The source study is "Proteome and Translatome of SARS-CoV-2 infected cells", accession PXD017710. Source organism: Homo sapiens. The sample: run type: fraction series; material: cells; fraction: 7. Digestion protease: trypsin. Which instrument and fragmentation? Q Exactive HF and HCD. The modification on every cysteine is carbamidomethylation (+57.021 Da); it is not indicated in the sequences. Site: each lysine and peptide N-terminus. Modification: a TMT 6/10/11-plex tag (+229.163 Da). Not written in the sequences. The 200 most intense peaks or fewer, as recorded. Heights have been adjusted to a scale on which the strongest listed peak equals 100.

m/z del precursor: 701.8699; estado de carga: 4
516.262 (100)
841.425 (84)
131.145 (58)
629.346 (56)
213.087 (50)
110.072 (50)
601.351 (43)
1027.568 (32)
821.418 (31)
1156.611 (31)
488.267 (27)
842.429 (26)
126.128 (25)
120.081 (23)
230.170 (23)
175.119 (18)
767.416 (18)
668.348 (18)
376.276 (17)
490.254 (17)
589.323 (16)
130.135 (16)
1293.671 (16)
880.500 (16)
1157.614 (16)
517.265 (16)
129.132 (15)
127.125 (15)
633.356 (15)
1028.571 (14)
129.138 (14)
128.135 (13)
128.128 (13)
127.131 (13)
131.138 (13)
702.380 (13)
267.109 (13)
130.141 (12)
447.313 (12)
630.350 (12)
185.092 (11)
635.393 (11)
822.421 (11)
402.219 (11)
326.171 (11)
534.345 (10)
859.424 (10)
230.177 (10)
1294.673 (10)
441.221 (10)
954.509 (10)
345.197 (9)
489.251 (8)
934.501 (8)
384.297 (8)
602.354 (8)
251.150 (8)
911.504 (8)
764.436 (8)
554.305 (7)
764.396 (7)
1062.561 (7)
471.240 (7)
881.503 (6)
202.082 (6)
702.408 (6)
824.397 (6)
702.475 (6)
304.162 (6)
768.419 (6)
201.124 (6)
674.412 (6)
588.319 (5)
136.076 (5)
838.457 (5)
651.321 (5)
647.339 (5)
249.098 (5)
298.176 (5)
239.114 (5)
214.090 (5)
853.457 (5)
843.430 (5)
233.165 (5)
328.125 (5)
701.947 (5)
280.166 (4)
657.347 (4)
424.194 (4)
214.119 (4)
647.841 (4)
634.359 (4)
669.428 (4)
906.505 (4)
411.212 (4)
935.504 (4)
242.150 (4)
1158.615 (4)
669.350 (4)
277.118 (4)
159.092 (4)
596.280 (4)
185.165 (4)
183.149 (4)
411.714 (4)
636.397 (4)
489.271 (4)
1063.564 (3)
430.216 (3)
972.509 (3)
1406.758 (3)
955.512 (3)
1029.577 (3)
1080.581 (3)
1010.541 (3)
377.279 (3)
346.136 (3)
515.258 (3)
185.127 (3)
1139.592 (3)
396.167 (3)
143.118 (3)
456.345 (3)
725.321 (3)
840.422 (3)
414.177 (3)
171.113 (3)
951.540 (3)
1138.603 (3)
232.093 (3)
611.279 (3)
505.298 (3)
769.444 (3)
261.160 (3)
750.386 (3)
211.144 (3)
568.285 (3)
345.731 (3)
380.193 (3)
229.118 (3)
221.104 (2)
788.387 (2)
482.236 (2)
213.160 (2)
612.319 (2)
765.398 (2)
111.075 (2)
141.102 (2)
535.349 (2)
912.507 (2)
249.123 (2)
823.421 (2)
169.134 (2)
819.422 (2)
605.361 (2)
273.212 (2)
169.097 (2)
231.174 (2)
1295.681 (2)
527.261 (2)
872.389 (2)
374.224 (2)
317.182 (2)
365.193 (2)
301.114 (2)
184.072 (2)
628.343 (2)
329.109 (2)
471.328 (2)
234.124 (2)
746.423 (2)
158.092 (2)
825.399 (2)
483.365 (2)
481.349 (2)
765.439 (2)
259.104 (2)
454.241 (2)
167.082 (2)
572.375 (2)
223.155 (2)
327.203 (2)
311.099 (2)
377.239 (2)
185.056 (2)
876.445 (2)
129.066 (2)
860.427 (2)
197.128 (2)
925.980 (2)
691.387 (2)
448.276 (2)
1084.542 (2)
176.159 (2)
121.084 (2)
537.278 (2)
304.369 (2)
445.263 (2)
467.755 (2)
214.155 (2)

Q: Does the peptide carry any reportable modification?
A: No, none.

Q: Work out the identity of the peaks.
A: 110.072 = imm(H), 111.075 = imm(H) 13C, 120.081 = imm(F), 121.084 = imm(F) 13C, 126.128 = tag reporter, 127.125 = tag reporter, 127.131 = tag reporter, 128.128 = tag reporter, 128.135 = tag reporter, 129.132 = tag reporter, 129.138 = tag reporter, 130.135 = tag reporter, 130.141 = tag reporter, 131.138 = tag reporter, 131.145 = tag reporter, 158.092 = y1-NH3, 175.119 = y1, 183.149 = LP-CO internal, 184.072 = NS-H2O internal, 185.092 = PD-CO internal, 185.165 = IV-CO internal, 201.124 = SL internal, 202.082 = NS internal, 211.144 = LP internal, 213.087 = PD internal, 213.160 = IV internal, 214.090 = PD internal 13C, 214.119 = VN internal, 223.155 = LH-CO internal, 229.118 = DI internal, 230.170 = tag ion, 231.174 = tag ion 13C, 232.093 = SGS internal, 233.165 = FL-CO internal, 239.114 = HE-CO internal, 249.098 = HE-H2O internal, 249.123 = EF-CO internal, 251.150 = LH internal, 259.104 = NSG internal, 261.160 = FL internal, 267.109 = HE internal, 277.118 = EF internal, 304.162 = y2, 326.171 = LPD internal, 327.203 = IVN internal, 345.197 = b1, 346.136 = NSGS internal, 365.193 = NLH internal, 374.224 = a2, 380.193 = LHE internal, 396.167 = HEF-H2O internal, 402.219 = b2, 414.177 = HEF internal, 424.194 = y3-NH3, 441.221 = y3, 488.267 = a3, 489.271 = EFLV internal, 516.262 = b3, 517.265 = b3 13C, 527.261 = LHEF internal, 537.278 = y4-NH3, 554.305 = y4, 601.351 = a4, 602.354 = a4 13C, 612.319 = b4-NH3, 629.346 = b4, 630.350 = b4 13C, 647.339 = y10++, 647.841 = y10++ 13C, 651.321 = y5-NH3, 668.348 = y5, 669.350 = y5 13C, 750.386 = y6-NH3, 767.416 = y6, 768.419 = y6 13C, 819.422 = y14++, 824.397 = b6-NH3, 825.399 = b6-NH3 13C, 841.425 = b6, 842.429 = b6 13C, 843.430 = b6 13C2, 876.445 = y15++, 880.500 = y7, 881.503 = y7 13C, 925.980 = y16++, 954.509 = b7, 955.512 = b7 13C, 1010.541 = y8-NH3, 1027.568 = y8, 1028.571 = y8 13C, 1029.577 = y8 13C2, 1138.603 = y9-H2O, 1139.592 = y9-NH3, 1156.611 = y9, 1157.614 = y9 13C, 1158.615 = y9 13C2, 1293.671 = y10, 1294.673 = y10 13C, 1295.681 = y10 13C2, 1406.758 = y11

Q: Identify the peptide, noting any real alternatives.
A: DGNLPDIVNSGSLHEFLVNLHER
Estimated confidence: confident, 99%

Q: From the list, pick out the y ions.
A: y1, y2, y3, y4, y5, y6, y7, y8, y9, y10, y11, y14, y15 and y16.

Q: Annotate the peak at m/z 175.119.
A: m/z 175.119 is assigned as y1, that is, the last residue (R), charge 1+.